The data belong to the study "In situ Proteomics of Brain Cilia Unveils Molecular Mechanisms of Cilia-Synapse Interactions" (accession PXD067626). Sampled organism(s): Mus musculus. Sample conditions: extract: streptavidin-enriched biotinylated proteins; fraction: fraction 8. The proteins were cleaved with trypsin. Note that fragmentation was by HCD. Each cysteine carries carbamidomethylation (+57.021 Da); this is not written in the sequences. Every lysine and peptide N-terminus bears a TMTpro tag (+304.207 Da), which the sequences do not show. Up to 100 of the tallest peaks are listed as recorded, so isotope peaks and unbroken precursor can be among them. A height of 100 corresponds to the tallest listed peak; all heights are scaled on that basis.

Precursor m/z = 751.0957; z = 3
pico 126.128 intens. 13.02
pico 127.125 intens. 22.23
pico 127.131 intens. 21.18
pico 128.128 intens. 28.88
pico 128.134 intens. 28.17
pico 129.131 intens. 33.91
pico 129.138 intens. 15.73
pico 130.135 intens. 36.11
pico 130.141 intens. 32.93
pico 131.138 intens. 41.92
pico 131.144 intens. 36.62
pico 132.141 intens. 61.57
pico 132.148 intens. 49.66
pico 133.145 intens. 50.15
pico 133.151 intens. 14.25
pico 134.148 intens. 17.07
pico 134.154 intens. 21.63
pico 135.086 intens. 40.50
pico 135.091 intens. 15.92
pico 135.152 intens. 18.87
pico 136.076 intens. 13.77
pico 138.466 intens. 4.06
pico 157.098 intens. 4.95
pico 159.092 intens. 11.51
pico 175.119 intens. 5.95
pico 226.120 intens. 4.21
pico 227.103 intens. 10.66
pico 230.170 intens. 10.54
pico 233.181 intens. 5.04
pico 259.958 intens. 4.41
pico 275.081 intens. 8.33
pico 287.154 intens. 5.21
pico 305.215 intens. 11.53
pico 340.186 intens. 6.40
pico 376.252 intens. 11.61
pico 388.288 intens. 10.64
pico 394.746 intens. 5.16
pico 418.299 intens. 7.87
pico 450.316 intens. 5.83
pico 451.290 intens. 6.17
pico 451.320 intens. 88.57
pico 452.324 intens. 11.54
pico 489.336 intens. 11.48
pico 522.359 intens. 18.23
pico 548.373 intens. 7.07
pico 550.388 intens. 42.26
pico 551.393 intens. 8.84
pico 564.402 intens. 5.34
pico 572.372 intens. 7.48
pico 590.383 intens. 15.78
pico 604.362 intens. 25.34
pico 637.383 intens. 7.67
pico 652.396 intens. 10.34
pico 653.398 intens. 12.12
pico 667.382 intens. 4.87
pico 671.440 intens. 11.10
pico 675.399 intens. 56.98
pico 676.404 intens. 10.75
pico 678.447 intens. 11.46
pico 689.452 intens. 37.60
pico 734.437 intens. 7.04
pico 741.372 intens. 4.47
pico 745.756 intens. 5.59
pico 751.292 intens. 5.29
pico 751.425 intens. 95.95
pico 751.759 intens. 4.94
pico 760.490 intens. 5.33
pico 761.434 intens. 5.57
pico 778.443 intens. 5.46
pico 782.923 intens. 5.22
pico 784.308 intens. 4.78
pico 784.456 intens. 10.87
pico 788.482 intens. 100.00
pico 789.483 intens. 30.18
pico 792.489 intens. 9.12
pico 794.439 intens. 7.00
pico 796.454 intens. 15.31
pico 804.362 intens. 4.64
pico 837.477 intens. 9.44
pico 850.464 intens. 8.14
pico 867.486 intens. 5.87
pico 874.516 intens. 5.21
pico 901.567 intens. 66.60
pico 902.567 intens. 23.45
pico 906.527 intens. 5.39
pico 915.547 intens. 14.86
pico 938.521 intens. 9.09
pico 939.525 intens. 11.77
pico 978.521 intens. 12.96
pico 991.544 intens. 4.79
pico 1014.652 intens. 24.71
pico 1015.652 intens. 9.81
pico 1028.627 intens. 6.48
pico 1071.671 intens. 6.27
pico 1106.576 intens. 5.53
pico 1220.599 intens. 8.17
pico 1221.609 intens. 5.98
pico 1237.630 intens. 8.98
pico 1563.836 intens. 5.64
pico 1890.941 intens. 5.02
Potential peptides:
- LADALIIGNCNNQVK	0.99
Bond coverage: 13 of 14 | Measured neutral mass: 2250.265 Da | Peptide ends: one end was not made by the enzyme | Stretches of unproven order: N9-C10
Fragment annotation: 788.482 -> b5; 451.320 -> y1; 901.567 -> b6; 132.141 -> tag reporter; 675.399 -> b4; 133.145 -> tag reporter; 132.148 -> tag reporter; 550.388 -> y2; 131.138 -> tag reporter; 131.144 -> tag reporter; 130.135 -> tag reporter; 129.131 -> tag reporter; 130.141 -> tag reporter; 789.483 -> b5 iso1; 128.128 -> tag reporter; 128.134 -> tag reporter; 604.362 -> b3; 1014.652 -> b7; 902.567 -> b6 iso1; 127.125 -> tag reporter; 134.154 -> tag reporter; 127.131 -> tag reporter; 135.152 -> tag reporter; 134.148 -> tag reporter; 129.138 -> tag reporter; 133.151 -> tag reporter; 126.128 -> tag reporter; 452.324 -> y1 iso1; 305.215 -> whole tag; 489.336 -> b2; 678.447 -> y3; 676.404 -> b4 iso1; 1015.652 -> b7 iso1; 792.489 -> y4; 1237.630 -> y8; 551.393 -> y2 iso1; 275.081 -> int NC; 1220.599 -> y8-NH3; 418.299 -> b1; 1071.671 -> b8; 1221.609 -> y8-NH3 iso1; 906.527 -> y5; 760.490 -> a5